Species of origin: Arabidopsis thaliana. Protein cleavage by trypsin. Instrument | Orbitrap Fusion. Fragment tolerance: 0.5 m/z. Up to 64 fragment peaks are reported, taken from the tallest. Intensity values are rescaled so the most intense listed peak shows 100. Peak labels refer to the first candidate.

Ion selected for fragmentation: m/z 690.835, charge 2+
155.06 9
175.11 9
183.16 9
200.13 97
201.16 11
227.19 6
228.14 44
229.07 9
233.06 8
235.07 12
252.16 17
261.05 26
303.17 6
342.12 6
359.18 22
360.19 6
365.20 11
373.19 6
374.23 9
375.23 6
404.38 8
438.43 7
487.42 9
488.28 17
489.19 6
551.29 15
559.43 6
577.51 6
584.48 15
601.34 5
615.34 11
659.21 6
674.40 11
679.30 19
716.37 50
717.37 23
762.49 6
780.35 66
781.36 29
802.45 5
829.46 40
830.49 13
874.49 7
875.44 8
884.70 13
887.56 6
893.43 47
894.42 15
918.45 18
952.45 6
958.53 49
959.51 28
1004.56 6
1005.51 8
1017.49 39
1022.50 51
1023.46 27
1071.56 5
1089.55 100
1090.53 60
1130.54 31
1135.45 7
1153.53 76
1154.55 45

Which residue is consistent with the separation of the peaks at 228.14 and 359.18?
gap=131.04; residue=methionine (M); residue mass=131.04

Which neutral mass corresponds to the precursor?
(m/z − 1.00728) × 2 = 1379.655 Da.

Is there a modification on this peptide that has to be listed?
Modified: yes (oxidation on M8).

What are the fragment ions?
175.11 = y(1) | 200.13 = a(2) | 228.14 = b(2) | 303.17 = y(3) | 342.12 = b(3)-NH3 | 359.18 = b(3) | 360.19 = b(3) iso1 | 404.38 = y(4) | 488.28 = b(4) | 489.19 = b(4) iso1 | 551.29 = y(5) | 577.51 = y(10)^2 | 601.34 = b(5) | 679.30 = y(6) | 762.49 = y(7)-H2O | 780.35 = y(7) | 781.36 = y(7) iso1 | 802.45 = a(7) | 875.44 = y(8)-H2O | 893.43 = y(8) | 894.42 = y(8) iso1 | 1004.56 = y(9)-H2O | 1005.51 = y(9)-NH3 | 1022.50 = y(9) | 1023.46 = y(9) iso1 | 1153.53 = y(10) | 1154.55 = y(10) iso1

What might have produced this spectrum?
NIMEITQM(+15.99)TGAR - near certain

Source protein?
Protein BTR1 (BTR1, Q9LZ82), residues 255 to 266 (other genes whose proteins hold it: 2).

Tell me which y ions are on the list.
y1, y3, y4, y5, y6, y7, y8, y9 and y10.